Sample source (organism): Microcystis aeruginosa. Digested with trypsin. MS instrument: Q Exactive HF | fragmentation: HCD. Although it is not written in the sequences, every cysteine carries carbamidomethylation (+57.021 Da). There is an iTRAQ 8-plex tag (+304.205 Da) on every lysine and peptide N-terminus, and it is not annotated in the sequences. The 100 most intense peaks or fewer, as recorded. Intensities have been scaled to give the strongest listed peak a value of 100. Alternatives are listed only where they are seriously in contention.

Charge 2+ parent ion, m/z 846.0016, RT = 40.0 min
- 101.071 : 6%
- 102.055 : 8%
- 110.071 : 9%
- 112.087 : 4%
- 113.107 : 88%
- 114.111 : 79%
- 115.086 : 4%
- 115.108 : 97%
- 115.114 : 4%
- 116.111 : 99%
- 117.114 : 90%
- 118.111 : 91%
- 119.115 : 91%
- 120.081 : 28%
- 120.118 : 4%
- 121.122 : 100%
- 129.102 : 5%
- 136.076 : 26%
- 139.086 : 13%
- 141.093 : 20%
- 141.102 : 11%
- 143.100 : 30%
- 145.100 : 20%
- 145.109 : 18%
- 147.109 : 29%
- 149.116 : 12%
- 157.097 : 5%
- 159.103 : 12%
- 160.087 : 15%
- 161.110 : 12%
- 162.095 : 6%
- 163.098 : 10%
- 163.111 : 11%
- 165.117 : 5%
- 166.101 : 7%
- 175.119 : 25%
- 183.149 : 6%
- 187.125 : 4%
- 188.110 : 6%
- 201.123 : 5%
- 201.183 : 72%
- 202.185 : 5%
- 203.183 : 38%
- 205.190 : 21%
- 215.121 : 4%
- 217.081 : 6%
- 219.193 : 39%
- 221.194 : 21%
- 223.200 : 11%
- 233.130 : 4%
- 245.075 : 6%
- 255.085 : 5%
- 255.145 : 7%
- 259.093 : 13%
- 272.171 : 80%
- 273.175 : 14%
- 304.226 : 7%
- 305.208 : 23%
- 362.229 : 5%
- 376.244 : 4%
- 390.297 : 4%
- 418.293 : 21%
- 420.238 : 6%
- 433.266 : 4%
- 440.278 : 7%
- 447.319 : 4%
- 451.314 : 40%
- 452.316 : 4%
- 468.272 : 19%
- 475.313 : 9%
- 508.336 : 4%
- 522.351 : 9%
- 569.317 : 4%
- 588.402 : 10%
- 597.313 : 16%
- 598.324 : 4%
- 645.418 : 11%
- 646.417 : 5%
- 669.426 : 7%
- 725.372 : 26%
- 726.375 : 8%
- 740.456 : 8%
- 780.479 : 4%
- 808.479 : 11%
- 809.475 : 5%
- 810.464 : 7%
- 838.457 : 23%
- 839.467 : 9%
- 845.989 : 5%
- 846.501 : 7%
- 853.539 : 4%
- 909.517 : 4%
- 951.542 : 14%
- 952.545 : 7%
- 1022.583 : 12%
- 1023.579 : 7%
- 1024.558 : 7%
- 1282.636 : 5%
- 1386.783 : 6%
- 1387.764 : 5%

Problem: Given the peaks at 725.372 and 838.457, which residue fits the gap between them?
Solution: Taking the difference yields 113.085, in agreement with leucine or isoleucine (L/I), residue mass 113.084.

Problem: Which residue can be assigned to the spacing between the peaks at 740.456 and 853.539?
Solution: The match is leucine or isoleucine (L/I): gap 113.083, residue mass 113.084.

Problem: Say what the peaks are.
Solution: 101.071 (imm(Q)) | 102.055 (imm(E)) | 113.107 (reporter ion) | 114.111 (reporter ion) | 115.108 (reporter ion) | 115.114 (reporter ion) | 116.111 (reporter ion) | 117.114 (reporter ion) | 118.111 (reporter ion) | 119.115 (reporter ion) | 120.118 (reporter ion) | 121.122 (reporter ion) | 136.076 (imm(Y)) | 305.208 (whole tag) | 440.278 (a1) | 451.314 (y1) | 452.316 (y1 isotope) | 468.272 (b1) | 522.351 (y2) | 569.317 (a2) | 597.313 (b2) | 669.426 (y3) | 725.372 (b3) | 726.375 (b3 isotope) | 740.456 (y4) | 810.464 (a4) | 838.457 (b4) | 839.467 (b4 isotope) | 853.539 (y5) | 951.542 (b5) | 952.545 (b5 isotope) | 1022.583 (b6) | 1023.579 (b6 isotope)

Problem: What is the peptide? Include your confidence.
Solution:
* YEQLLAFAK (confidence 0.99)

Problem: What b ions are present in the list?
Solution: b1, b2, b3, b4, b5 and b6.

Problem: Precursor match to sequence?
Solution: Referenced to the computed m/z of 846.0030, the error is -1.7 ppm.